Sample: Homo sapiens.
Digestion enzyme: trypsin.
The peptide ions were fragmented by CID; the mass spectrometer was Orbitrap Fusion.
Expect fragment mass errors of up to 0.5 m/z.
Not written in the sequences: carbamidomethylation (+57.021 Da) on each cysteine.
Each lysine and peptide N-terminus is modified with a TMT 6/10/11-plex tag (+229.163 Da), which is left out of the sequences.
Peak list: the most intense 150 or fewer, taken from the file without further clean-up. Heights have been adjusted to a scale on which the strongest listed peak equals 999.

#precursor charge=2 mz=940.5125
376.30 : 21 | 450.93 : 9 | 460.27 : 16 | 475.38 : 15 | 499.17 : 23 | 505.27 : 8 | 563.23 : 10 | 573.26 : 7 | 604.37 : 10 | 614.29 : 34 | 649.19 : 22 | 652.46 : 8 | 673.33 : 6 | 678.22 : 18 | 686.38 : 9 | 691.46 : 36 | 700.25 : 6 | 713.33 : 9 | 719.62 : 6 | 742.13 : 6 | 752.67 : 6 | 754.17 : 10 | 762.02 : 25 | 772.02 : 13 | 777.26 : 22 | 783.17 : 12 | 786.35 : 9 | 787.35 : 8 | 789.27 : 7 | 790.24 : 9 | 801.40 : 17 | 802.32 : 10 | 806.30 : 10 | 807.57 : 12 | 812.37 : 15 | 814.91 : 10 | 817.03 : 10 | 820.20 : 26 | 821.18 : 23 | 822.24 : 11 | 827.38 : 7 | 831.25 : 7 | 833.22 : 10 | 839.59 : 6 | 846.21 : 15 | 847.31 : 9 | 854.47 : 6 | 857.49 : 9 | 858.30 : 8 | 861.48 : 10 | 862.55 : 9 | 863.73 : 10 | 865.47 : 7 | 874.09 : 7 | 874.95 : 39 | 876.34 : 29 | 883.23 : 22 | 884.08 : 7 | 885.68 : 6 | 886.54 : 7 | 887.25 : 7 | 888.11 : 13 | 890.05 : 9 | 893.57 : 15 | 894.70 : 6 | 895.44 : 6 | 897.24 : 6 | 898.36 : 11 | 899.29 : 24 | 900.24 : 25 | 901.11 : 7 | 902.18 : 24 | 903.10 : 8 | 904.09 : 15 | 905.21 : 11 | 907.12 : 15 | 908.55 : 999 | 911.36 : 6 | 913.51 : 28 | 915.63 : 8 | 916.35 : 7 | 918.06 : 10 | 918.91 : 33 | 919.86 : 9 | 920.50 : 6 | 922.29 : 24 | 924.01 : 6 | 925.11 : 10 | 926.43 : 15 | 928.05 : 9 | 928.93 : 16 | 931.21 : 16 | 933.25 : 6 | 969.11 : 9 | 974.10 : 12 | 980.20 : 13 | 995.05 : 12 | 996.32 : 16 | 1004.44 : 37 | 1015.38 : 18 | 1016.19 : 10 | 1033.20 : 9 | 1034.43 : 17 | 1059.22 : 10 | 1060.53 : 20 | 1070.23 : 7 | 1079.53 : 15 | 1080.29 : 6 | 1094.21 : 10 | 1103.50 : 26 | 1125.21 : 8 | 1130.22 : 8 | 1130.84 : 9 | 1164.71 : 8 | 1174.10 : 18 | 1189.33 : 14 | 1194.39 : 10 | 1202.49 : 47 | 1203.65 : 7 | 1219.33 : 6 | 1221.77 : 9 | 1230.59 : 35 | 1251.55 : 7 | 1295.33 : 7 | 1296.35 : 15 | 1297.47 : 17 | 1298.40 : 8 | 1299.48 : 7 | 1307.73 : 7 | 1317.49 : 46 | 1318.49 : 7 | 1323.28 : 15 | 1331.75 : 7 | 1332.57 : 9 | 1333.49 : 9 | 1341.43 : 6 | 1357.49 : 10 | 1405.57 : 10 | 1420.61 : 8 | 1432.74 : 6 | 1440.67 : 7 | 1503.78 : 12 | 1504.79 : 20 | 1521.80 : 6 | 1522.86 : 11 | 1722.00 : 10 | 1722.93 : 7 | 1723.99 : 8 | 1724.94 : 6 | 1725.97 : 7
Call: M(ox)ADDVVAIESEVK
Conf.: highly likely
Monoisotopic mass: 1879.0014 Da
Precursor error: +4.8 ppm
Bonds covered: 7 of 12
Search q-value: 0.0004
Protein match: Nesprin-2 (SYNE2, Q8WXH0)
Position in protein: 3888-3900
Taxon: Homo sapiens
Neutral mass: 1879.010 Da
Interpreted peaks: y1 = 376.30, y4 = 691.46, b5 = 777.26, y5 = 820.20, b6 = 876.34, y7 = 1004.44, b8 = 1060.53, y8 = 1103.50, y9 = 1202.49, y9+i = 1203.65, y10 = 1317.49, y10+i = 1318.49